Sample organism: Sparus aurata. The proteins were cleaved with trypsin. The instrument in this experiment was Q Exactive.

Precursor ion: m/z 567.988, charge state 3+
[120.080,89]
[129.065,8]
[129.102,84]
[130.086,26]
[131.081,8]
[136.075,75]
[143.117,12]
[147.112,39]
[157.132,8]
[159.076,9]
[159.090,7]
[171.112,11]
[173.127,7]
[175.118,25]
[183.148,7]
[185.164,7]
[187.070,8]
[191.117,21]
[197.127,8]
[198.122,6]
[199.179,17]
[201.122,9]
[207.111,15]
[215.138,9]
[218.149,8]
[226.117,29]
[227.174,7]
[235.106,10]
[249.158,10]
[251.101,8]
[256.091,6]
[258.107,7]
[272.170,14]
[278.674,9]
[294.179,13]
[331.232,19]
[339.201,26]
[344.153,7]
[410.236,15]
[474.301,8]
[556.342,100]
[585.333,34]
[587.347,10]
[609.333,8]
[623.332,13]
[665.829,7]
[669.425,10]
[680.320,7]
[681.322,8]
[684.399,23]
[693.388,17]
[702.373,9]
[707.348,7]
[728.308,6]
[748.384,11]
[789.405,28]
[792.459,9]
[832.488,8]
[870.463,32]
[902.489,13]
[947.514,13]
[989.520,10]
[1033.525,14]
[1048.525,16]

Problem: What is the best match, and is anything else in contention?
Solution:
  KLTGGQVADYIPQLAK (very high)

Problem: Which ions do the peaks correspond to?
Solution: 147.112 [y1] | 218.149 [y2] | 331.232 [y3] | 556.342 [y5] | 278.674 [y5 2+] | 669.425 [y6] | 832.488 [y7] | 947.514 [y8] | 585.333 [b6] | 684.399 [b7] | 870.463 [b9] | 1033.525 [b10] | 129.102 [y1-H2O] | 130.086 [y1-NH3] | 201.122 [y2-NH3] | 339.201 [internal IPQ] | 344.153 [internal TGGQ] | 410.236 [internal PQLA] | 136.075 [Imm-Y]

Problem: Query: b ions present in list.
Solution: b6, b7, b9 and b10.

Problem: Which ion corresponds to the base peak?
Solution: The ion y5 gives the peak at m/z 556.342; it corresponds to the last 5 residues (PQLAK), charge 1+.